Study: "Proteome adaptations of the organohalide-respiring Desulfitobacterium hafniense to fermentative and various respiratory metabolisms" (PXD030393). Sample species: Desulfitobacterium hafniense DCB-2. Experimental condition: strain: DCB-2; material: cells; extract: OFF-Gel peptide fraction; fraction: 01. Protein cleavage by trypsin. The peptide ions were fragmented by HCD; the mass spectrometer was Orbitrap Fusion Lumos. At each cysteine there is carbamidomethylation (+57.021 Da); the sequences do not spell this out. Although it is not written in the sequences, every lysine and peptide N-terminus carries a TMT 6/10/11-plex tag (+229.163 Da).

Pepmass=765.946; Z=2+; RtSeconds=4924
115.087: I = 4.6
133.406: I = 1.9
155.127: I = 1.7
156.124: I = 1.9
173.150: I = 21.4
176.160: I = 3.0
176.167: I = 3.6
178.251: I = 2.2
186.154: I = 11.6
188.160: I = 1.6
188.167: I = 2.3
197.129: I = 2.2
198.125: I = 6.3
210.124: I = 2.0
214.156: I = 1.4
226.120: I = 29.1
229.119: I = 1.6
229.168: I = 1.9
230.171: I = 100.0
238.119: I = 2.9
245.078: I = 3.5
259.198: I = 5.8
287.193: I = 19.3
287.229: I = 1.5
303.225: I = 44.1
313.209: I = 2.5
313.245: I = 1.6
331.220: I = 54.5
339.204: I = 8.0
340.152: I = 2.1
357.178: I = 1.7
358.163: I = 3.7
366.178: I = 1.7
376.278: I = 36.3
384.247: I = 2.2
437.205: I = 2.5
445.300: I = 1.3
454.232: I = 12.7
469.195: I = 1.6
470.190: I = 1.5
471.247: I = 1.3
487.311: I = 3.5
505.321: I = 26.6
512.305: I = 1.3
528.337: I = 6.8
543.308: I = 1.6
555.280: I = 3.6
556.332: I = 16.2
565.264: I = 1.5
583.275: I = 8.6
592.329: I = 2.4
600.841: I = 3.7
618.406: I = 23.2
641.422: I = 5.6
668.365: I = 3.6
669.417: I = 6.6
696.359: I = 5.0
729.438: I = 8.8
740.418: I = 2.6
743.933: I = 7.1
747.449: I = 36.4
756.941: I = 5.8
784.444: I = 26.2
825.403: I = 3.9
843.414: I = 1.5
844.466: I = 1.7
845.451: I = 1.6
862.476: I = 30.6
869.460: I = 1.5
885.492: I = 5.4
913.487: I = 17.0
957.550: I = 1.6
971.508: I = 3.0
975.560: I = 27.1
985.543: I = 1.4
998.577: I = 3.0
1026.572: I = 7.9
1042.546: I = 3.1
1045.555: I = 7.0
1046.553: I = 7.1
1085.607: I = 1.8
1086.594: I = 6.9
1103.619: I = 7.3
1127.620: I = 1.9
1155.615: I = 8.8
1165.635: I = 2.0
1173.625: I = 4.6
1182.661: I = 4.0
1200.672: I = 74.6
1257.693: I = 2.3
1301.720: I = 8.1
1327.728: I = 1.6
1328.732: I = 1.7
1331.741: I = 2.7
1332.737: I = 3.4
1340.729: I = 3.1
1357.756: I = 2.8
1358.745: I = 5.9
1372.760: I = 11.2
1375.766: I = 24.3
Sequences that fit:
1. TPQLDELEK	0.99
Molecular formula: C62[13C]8H117N13[15N]2O22 | Share of listed intensity explained: 75% | Bond coverage: 8 of 8 | Protein: Sulfite reductase, dissimilatory-type alpha subunit (Dhaf_0252, B8G0Q1) | Protein positions: 6-14 | Precursor neutral mass: 1529.877 Da | Residues the ladder does not order: none
Annotation: 376.278: y1+; 505.321: y2+; 618.406: y3+; 747.449: y4+; 862.476: y5+; 975.560: y6+; 1103.619: y7+; 1200.672: y8+; 600.841: y8++; 331.220: b1+; 556.332: b3+; 669.417: b4+; 784.444: b5+; 913.487: b6+; 1026.572: b7+; 1155.615: b8+; 487.311: y2-H2O+; 729.438: y4-H2O+; 844.466: y5-H2O+; 845.451: y5-NH3+; 957.550: y6-H2O+; 1085.607: y7-H2O+; 1086.594: y7-NH3+; 543.308: y7-H2O++; 1182.661: y8-H2O+; 592.329: y8-NH3++; 303.225: a1+; 528.337: a3+; 641.422: a4+; 885.492: a6+; 998.577: a7+; 1127.620: a8+; 756.941: p-H2O++; 198.125: internal PQ-CO; 226.120: internal PQ; 229.119: internal LD; 245.078: internal DE; 339.204: internal PQL; 340.152: internal LDE-H2O; 357.178: internal QLD; 358.163: internal LDE; 454.232: internal PQLD; 471.247: internal LDEL; 583.275: internal PQLDE; 696.359: internal PQLDEL; 230.171: tag ion